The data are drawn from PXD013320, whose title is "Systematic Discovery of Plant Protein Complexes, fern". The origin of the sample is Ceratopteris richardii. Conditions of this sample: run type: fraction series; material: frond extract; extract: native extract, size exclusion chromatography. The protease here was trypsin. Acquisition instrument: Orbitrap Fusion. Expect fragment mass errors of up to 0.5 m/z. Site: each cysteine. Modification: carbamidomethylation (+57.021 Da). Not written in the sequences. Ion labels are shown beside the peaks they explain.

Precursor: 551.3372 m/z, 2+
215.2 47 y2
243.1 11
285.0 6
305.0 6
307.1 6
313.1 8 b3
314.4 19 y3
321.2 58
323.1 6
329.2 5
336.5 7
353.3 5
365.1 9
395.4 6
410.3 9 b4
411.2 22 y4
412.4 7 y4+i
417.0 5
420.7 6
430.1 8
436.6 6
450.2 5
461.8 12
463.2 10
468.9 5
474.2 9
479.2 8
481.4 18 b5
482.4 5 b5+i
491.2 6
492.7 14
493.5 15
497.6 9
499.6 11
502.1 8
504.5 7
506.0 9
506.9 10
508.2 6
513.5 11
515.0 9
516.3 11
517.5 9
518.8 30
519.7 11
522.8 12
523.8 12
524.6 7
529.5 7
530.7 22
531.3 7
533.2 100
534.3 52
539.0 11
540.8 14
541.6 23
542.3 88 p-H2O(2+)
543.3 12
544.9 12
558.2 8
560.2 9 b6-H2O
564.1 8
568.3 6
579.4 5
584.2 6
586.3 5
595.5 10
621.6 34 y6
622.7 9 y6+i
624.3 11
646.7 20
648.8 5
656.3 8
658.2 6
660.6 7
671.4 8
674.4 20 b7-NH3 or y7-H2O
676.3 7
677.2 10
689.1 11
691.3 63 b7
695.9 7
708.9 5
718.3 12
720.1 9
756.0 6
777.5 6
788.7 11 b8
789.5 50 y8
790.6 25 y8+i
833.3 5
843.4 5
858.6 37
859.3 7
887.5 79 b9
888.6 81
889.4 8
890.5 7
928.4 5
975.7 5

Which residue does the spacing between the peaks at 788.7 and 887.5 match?
It works out to 98.8, which fits valine (V) (residue mass 99.1).

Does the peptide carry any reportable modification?
Negative.

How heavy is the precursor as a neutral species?
The calculation (m/z − 1.00728) × 2 returns 1100.660 Da.

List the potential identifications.
ALQPAPIPVPV (prob. 99%)

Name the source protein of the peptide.
2-oxoglutarate dehydrogenase, mitochondrial (KP509_30G033200, A0A8T2R323), residues 1029 to 1039.

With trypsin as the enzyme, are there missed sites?
No.

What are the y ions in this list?
y2, y3, y4, y6 and y8.

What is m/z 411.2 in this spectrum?
m/z 411.2: y4, the last 4 residues (PVPV), charge 1+.